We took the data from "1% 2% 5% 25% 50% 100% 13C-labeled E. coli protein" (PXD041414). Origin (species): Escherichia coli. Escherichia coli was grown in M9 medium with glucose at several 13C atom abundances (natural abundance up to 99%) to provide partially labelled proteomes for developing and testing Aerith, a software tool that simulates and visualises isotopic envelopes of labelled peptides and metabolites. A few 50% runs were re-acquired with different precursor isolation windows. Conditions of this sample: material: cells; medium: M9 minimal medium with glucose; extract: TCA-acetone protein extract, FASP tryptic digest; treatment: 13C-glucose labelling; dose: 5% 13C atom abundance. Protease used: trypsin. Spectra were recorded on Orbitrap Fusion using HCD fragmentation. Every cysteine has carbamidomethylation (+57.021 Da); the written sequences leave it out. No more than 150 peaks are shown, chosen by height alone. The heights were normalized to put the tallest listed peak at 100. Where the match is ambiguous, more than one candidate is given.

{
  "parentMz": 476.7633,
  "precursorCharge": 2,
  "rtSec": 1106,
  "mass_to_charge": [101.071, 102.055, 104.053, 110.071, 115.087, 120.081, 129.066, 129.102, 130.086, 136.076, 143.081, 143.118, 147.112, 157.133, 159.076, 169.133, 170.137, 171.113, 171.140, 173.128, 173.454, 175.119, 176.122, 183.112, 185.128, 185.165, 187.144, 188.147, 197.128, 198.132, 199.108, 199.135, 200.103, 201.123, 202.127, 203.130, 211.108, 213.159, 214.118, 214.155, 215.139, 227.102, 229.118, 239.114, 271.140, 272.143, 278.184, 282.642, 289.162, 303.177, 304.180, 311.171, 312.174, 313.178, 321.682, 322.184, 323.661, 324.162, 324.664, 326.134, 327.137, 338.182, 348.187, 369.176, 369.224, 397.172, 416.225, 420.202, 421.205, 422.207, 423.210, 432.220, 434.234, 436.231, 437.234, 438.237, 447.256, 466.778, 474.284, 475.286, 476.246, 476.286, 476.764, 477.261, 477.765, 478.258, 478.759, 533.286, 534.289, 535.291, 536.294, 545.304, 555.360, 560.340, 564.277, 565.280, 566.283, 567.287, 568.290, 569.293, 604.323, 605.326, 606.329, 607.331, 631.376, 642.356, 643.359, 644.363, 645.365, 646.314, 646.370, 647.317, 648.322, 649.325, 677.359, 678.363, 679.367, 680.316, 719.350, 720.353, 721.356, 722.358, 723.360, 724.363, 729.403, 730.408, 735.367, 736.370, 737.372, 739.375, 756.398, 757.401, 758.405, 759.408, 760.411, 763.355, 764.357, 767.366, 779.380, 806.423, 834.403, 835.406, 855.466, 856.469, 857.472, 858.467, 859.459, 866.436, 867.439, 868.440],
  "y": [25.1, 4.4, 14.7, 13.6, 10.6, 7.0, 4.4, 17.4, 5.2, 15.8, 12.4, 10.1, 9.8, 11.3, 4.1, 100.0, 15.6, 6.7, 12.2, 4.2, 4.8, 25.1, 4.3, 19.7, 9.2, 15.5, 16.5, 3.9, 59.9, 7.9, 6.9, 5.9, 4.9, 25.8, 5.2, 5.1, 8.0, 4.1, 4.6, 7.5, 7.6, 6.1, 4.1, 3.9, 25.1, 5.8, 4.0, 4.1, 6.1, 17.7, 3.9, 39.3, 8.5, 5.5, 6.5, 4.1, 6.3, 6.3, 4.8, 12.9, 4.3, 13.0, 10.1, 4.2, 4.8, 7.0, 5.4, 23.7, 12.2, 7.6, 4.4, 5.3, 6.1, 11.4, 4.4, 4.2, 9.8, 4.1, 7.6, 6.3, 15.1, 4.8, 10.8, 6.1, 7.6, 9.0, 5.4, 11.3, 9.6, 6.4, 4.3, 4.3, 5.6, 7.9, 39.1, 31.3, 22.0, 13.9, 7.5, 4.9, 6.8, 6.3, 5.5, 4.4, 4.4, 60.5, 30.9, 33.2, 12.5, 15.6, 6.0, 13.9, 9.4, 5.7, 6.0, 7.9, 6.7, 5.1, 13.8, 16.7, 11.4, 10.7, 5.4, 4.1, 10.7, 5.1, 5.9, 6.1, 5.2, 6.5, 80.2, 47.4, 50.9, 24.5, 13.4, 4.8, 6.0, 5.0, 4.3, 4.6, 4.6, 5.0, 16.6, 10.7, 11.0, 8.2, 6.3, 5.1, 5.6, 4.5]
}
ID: PVNPLEQR
Conf.: 0.99
PTMs: none | Precursor mass error: -1.8 ppm | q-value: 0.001 | Protein match: Bifunctional protein HldE (hldE, Q7AAQ7) | Location: 389-396 | Precursor neutral mass: 951.512 Da | Order not fixed by the main ion series: none
Fragment ions:
175.119  y1
303.177  y2
432.220  y3
545.304  y4
642.356  y5
321.682  y5++
756.398  y6
855.466  y7
197.128  b2
311.171  b3
739.375  y6-NH3
169.133  a2
476.764  p++
101.071  immonium Q
102.055  immonium E
170.137  a2 M+1
176.122  y1 M+1
198.132  b2 M+1
304.180  y2 M+1
312.174  b3 M+1
322.184  y5++ M+1
477.261  p++ M+1
643.359  y5 M+1
757.401  y6 M+1
856.469  y7 M+1
857.472  y7 M+2